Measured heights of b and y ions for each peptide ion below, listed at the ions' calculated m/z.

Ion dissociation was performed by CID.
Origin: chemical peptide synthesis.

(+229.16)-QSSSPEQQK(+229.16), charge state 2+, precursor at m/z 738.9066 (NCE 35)
(1119.584; 1000) = y8
(858.488; 960) = y5
(619.325; 860) = b4
(845.420; 420) = b6
(358.229; 400) = b1
(716.378; 380) = b5
(1032.552; 360) = y7
(376.276; 350) = y1
(945.520; 310) = y6
(1101.537; 300) = b8
(632.393; 280) = y3
(532.293; 270) = b3
(445.261; 230) = b2
(973.479; 230) = b7
(504.334; 110) = y2
(473.264; 60) = y6(2+)
(761.435; 50) = y4
(516.780; 40) = y7(2+)

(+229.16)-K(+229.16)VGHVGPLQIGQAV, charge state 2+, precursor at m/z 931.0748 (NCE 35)
(872.535; 1000) = b13(2+)
(687.935; 800) = b9(2+)
(837.017; 720) = b12(2+)
(744.477; 630) = b10(2+)
(880.577; 470) = b4
(979.645; 440) = b5
(772.987; 260) = b11(2+)
(623.905; 240) = b8(2+)
(1036.667; 190) = b6
(587.428; 180) = b1
(882.504; 160) = y9
(686.497; 150) = b2
(743.518; 150) = b3
(1246.804; 110) = b8
(825.483; 70) = y8
(1175.653; 70) = y12
(981.573; 60) = y10
(1274.722; 60) = y13
(588.330; 50) = y12(2+)
(615.346; 50) = y6
(1374.862; 50) = b9
(1118.632; 40) = y11
(559.819; 30) = y11(2+)
(567.363; 30) = b7(2+)
(637.864; 30) = y13(2+)
(728.430; 30) = y7
(487.287; 20) = y5
(1133.719; 10) = b7
(1487.946; 10) = b10
(1544.968; 10) = b11

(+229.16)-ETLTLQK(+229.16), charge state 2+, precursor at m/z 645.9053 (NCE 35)
(617.418; 1000) = y3
(376.276; 670) = y1
(932.598; 530) = y6
(718.466; 520) = y4
(573.345; 420) = b3
(915.535; 380) = b6
(504.334; 350) = y2
(831.550; 290) = y5
(787.476; 280) = b5
(674.392; 270) = b4
(359.213; 260) = b1
(460.260; 200) = b2
(416.279; 60) = y5(2+)
(466.803; 30) = y6(2+)